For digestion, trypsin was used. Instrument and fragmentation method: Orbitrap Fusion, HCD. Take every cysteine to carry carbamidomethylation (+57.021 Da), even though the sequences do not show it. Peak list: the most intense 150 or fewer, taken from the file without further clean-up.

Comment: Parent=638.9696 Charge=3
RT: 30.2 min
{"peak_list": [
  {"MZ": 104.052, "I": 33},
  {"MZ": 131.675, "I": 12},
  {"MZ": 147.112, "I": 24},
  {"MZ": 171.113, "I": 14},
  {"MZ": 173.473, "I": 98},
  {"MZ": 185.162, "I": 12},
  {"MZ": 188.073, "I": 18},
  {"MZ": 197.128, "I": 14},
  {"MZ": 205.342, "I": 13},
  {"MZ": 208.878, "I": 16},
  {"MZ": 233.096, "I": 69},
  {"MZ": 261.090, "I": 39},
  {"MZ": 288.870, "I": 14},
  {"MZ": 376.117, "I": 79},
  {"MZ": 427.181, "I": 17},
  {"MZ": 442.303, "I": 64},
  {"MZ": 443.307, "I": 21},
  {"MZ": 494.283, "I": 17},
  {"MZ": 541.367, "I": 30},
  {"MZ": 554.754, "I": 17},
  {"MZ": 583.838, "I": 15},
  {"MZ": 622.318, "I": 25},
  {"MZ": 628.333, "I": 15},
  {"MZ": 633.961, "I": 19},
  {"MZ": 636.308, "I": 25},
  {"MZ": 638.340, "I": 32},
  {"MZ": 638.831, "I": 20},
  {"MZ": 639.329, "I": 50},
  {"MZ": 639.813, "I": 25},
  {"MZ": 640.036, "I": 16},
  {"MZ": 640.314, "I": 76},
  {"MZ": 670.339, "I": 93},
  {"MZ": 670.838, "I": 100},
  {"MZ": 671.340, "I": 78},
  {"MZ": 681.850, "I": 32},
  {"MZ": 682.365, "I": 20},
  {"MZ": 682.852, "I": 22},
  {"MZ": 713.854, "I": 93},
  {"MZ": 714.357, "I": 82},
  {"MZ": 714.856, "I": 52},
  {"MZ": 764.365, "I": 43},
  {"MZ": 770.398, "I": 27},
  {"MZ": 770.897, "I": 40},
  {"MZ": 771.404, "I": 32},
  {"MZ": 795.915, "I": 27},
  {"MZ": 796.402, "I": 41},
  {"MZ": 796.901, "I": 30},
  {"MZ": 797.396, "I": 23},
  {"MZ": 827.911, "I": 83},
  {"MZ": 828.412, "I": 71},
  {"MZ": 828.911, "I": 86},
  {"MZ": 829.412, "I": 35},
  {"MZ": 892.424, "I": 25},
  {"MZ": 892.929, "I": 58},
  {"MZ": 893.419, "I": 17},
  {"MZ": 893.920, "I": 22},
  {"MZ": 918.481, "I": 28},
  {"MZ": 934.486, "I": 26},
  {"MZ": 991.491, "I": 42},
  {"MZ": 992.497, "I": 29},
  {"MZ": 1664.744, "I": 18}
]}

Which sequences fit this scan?
MEDLSPSTHNM(+15.99)DVPVVK [99%]

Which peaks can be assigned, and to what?
104.052 imm. M, 147.112 y(1), 197.128 internal VP, 233.096 a(2), 261.090 b(2), 376.117 b(3), 442.303 y(4), 443.307 y(4) iso1, 541.367 y(5), 638.340 y(12)-CH4SO++, 670.339 y(12)++, 670.838 y(12)++ iso1, 671.340 y(12)++ iso2, 681.850 y(13)-CH4SO++, 713.854 y(13)++, 714.357 y(13)++ iso1, 714.856 y(13)++ iso2, 770.398 y(14)++, 770.897 y(14)++ iso1, 771.404 y(14)++ iso2, 795.915 y(15)-CH4SO++, 827.911 y(15)++, 828.412 y(15)++ iso1, 828.911 y(15)++ iso2, 829.412 y(15)++ iso3, 892.424 y(16)++